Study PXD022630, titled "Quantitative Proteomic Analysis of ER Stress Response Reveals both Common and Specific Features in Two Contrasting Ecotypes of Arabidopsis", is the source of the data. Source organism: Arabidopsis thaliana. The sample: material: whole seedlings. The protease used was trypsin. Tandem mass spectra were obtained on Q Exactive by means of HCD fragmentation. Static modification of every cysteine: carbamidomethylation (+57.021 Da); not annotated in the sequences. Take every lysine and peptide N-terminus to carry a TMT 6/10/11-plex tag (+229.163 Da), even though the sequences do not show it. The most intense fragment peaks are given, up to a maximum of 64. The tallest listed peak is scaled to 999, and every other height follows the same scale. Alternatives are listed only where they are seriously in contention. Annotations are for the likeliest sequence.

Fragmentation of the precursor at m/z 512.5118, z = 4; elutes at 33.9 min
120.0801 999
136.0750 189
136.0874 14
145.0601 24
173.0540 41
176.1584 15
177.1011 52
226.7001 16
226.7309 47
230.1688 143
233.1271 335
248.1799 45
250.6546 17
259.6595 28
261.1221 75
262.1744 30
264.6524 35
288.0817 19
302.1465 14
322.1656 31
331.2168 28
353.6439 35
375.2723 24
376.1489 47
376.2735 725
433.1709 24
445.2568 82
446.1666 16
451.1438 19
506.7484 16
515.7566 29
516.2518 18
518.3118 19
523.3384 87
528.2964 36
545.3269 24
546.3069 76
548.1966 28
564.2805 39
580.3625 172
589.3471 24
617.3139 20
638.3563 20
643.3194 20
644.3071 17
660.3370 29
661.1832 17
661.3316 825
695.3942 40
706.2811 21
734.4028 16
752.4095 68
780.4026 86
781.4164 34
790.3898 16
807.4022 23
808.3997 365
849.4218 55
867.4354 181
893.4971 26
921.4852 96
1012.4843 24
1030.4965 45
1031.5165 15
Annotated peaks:
- 376.2735: y1+
- 523.3384: y2+
- 262.1744: y2++
- 580.3625: y3+
- 695.3942: y4+
- 752.4095: y5+
- 331.2168: b1+
- 445.2568: b2+
- 546.3069: b3+
- 661.3316: b4+
- 808.3997: b5+
- 921.4852: b6+
- 734.4028: y5-H2O+
- 849.4218: y6-NH3+
- 1012.4843: y7-NH3+
- 506.7484: y7-NH3++
- 528.2964: b3-H2O+
- 643.3194: b4-H2O+
- 644.3071: b4-NH3+
- 790.3898: b5-H2O+
- 518.3118: a3+
- 780.4026: a5+
- 893.4971: a6+
- 145.0601: int. GD-CO
- 173.0540: int. GD
- 233.1271: int. PY-CO
- 261.1221: int. PY
- 120.0801: imm F
- 136.0750: imm Y
- 230.1688: cleaved tag
- 781.4164: a5+ M+1
Peptide: TNTDFLPYNGDGFK (0.90)
Modifications: only the fixed ones; Intensity explained: 82%; Bond coverage: 11 of 13; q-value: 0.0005; Organism: Arabidopsis thaliana; Residues whose order the peaks leave open: P7-N9